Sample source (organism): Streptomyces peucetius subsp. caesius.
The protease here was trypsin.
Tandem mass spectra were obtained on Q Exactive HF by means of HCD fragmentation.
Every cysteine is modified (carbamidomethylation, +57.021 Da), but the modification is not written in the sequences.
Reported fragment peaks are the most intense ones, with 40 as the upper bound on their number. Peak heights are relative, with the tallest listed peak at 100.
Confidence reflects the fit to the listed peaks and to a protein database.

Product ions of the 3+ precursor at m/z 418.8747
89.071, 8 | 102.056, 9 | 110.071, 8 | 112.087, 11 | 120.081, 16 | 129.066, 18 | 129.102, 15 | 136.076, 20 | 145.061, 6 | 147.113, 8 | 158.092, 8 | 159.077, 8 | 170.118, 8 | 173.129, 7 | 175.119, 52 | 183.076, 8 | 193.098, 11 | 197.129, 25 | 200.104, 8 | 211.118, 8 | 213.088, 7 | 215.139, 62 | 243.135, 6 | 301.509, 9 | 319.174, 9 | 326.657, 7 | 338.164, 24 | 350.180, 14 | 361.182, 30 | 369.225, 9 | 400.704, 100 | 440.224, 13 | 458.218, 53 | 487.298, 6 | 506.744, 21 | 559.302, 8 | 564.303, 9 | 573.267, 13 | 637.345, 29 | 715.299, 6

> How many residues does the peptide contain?
It contains 11 residues.

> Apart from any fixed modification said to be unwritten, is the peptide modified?
No, nothing to report.

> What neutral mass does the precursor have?
The expression (m/z − 1.00728) × 3 evaluates to 1253.602 Da.

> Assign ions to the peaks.
* 175.119 = y1 +R
* 361.182 = y3 +GE
* 573.267 = y5 +PD
* 400.704 = y7++ +AR
* 458.218 = y8++ +D
* 506.744 = y9++ +P
* 338.164 = y9+++
* 243.135 = b2 +EI
* 158.092 = y1-NH3
* 102.056 = a1
* 215.139 = a2
* 213.088 = PD internal
* 440.224 = PDAR internal
* 112.087 = immonium R-NH3

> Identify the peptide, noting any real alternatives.
EIPDARPDGER - confident, 99%